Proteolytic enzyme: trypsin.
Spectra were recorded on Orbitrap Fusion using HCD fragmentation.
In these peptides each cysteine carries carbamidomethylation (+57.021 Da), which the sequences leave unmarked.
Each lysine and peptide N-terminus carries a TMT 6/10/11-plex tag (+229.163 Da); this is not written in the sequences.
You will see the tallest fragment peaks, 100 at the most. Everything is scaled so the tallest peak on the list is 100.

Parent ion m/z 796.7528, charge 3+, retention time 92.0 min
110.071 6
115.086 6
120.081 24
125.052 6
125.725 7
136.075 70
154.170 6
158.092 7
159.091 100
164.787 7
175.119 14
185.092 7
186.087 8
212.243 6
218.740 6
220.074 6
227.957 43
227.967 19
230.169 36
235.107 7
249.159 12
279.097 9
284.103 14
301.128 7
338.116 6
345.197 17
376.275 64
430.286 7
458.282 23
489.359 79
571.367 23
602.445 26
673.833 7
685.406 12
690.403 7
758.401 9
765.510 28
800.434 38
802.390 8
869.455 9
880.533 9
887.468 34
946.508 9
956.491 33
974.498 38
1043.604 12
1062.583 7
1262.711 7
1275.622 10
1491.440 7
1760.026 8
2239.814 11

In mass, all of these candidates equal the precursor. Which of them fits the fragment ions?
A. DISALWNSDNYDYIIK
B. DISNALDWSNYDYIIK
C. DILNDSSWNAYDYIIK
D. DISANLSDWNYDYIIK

C; DILNDSSWNAYDYIIK. For the b and y ions, the match counts are 8 for A, 8 for B, 13 for C and 8 for D.

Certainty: near certain
Assignments: 136.075 -> immonium Y; 158.092 -> int NA-CO; 159.091 -> immonium W; 186.087 -> int NA; 230.169 -> intact tag; 235.107 -> int AY; 279.097 -> int YD; 301.128 -> int WN; 345.197 -> b1; 376.275 -> y1; 430.286 -> a2; 458.282 -> b2; 489.359 -> y2; 571.367 -> b3; 602.445 -> y3; 685.406 -> b4; 765.510 -> y4; 800.434 -> b5; 869.455 -> b6-H2O; 880.533 -> y5; 887.468 -> b6; 946.508 -> a7; 956.491 -> b7-H2O; 974.498 -> b7; 1043.604 -> y6